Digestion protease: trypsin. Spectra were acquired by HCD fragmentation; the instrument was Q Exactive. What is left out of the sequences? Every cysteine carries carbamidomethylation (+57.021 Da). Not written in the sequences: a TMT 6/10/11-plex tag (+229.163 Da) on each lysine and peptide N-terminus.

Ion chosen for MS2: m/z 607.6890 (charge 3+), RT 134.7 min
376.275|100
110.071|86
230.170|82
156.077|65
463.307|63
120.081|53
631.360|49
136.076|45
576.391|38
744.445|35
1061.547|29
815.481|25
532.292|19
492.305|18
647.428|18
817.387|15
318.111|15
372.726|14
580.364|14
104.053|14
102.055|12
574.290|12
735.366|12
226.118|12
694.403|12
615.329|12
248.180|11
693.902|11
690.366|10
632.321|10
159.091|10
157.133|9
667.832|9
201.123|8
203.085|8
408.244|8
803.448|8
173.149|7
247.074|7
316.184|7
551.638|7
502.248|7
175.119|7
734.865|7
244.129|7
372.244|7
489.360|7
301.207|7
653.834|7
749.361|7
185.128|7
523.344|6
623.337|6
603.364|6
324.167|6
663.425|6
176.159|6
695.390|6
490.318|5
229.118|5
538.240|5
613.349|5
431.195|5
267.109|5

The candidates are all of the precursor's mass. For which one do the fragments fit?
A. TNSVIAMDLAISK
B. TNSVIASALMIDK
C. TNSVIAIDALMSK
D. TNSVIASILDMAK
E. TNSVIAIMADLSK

The answer is TNSVIAMDLAISK, option A. Tally of matched b and y ions: 9 for A, 5 for B, 6 for C, 5 for D and 7 for E.

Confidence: very strong
Assigned peaks: 376.275 y1+; 463.307 y2+; 576.391 y3+; 647.428 y4+; 532.292 b3+; 631.360 b4+; 744.445 b5+; 815.481 b6+; 1061.547 b8+; 372.244 y5-NH3++; 613.349 b4-H2O+; 603.364 a4+; 318.111 internal AMD; 431.195 internal IAMD; 104.053 imm. M; 230.170 intact tag